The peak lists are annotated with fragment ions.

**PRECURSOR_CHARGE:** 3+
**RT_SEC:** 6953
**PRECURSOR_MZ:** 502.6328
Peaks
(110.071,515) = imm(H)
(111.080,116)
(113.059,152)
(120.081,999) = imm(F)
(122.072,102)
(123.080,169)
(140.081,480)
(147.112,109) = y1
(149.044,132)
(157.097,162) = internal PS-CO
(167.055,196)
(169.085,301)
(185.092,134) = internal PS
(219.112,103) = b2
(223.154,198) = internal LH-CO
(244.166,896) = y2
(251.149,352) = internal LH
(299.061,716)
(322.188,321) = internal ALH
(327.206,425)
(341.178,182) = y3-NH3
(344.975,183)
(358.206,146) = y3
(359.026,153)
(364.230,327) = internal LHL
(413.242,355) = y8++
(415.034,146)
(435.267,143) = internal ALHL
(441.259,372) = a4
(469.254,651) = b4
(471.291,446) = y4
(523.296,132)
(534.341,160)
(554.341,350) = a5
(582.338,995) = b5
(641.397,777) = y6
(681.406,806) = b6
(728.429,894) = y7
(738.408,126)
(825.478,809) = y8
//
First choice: FALHLVPSGILNPK (confidence 99%)
Monoisotopic mass: 1504.8766 Da | Matched intensity: 75% | Backbone bonds with an ion: 10 of 13 | From protein: Adenylosuccinate synthetase, chloroplastic (PURA, A8IW34) | Location: 83-96 | Protein's organism: Chlamydomonas reinhardtii | Stretches of unproven order: F1-A2, L3-H4, G9-I10

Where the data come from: Sample species: Chlamydomonas reinhardtii. Sample details: material: soluble secretome of mating gametes; extract: SDS-PAGE gel slice, tryptic digest. Protease used: trypsin. Analysis was carried out on Orbitrap Fusion.